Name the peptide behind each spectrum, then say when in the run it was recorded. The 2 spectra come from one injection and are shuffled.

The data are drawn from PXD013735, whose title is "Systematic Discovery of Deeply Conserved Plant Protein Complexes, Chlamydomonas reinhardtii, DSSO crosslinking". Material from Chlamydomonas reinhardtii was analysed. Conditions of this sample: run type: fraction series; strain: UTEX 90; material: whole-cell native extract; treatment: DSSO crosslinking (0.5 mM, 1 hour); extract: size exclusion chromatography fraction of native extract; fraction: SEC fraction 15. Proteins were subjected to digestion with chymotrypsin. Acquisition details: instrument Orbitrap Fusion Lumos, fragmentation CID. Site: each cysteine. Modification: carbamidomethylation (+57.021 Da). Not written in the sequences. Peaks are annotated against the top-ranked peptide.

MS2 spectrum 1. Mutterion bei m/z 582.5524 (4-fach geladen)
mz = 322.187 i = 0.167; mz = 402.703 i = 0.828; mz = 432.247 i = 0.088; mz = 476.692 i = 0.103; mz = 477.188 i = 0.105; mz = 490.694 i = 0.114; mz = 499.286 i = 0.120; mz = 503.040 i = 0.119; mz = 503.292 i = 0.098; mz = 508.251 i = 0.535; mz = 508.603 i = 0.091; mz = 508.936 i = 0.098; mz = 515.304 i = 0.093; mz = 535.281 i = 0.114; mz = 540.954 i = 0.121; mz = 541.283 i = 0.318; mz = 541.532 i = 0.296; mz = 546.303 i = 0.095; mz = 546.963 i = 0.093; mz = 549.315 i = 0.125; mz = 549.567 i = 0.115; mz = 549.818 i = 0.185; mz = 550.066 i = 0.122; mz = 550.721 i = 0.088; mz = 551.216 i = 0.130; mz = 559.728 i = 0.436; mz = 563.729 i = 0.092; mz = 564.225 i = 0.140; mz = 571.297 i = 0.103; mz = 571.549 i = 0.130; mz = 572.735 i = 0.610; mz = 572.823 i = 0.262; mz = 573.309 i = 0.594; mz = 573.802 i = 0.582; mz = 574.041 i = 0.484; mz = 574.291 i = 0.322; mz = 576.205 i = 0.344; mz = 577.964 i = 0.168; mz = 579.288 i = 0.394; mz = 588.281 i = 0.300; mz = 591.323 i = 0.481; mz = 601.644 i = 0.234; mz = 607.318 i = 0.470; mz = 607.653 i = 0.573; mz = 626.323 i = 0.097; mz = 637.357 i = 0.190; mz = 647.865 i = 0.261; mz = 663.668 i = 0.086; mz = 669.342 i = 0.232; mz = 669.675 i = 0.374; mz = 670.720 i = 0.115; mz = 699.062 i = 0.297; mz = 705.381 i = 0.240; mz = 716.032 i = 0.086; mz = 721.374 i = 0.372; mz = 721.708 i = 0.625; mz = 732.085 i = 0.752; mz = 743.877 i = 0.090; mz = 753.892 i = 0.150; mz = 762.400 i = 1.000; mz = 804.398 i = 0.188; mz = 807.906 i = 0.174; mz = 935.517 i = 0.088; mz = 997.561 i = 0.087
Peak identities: [(322.187, "y(2)+ +RF"), (508.251, "y(4)+ +GE"), (579.288, "y(5)+ +A"), (804.398, "y(7)+ +PQ"), (402.703, "y(7)++"), (591.323, "b(11)++"), (647.865, "b(12)++ +L"), (432.247, "b(12)+++"), (705.381, "b(13)++ +D"), (762.400, "b(14)++ +N"), (508.603, "b(14)+++"), (540.954, "b(15)+++ +P"), (607.318, "b(17)+++ +QA"), (626.323, "b(18)+++ +G"), (669.342, "b(19)+++ +E"), (721.374, "b(20)+++ +R"), (753.892, "b(14)-NH3++"), (508.936, "b(14)+++ iso1"), (607.653, "b(17)+++ iso1"), (669.675, "b(19)+++ iso1"), (721.708, "b(20)+++ iso1")]
Peptide candidates: {"RRVADNLADAVLDNPQAGERF": "99%"}
Recorded at 63.3 min

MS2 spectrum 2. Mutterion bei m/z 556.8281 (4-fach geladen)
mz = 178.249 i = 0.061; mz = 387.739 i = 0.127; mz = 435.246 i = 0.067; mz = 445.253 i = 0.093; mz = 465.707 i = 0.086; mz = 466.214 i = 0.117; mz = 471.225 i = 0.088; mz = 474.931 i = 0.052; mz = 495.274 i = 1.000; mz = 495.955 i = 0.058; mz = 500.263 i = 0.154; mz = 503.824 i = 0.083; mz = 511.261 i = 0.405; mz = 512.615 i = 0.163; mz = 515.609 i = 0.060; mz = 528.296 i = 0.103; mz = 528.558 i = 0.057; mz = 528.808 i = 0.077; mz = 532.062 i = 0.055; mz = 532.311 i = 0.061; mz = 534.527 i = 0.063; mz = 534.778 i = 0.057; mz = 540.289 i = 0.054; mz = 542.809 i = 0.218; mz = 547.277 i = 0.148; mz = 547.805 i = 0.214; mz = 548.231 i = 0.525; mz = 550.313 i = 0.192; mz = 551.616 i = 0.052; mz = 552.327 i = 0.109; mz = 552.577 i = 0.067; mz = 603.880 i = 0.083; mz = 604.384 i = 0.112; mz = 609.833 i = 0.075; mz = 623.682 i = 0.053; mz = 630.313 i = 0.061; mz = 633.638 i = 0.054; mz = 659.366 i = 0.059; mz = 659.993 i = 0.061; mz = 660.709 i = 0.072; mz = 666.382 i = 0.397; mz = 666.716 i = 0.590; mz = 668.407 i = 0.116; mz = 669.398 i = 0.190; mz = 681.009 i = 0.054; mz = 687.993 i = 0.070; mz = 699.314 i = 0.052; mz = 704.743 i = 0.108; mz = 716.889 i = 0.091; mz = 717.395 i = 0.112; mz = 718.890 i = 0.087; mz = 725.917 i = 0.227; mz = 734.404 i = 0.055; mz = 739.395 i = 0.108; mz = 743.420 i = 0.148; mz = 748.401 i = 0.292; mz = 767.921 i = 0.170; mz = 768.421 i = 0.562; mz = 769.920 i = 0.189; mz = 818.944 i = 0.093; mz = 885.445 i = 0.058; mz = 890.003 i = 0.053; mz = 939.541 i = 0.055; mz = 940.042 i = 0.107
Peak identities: [(387.739, "y(7)++"), (445.253, "y(8)++ +D"), (609.833, "y(11)++ +TVE"), (659.366, "y(12)++ +V"), (743.420, "y(14)++ +PA"), (528.296, "y(15)+++ +P"), (623.682, "y(18)+++ +KTG"), (666.382, "y(19)+++ +K"), (532.062, "y(20)++++ +K"), (503.824, "b(10)++"), (603.880, "b(12)++ +TV"), (668.407, "b(13)++ +E"), (725.917, "b(14)++ +D"), (818.944, "b(16)++ +AD"), (939.541, "b(18)++ +KL"), (669.398, "b(19)+++ +K"), (734.404, "y(14)-H2O++"), (717.395, "b(14)-NH3++"), (552.327, "prec-H2O++++"), (552.577, "prec-NH3++++"), (532.311, "y(20)++++ iso1"), (604.384, "b(12)++ iso1"), (666.716, "y(19)+++ iso1"), (940.042, "b(18)++ iso1")]
Peptide candidates: {"VKKKTGPPAVTVEDADKLKSL": "99%"}
Recorded at 30.9 min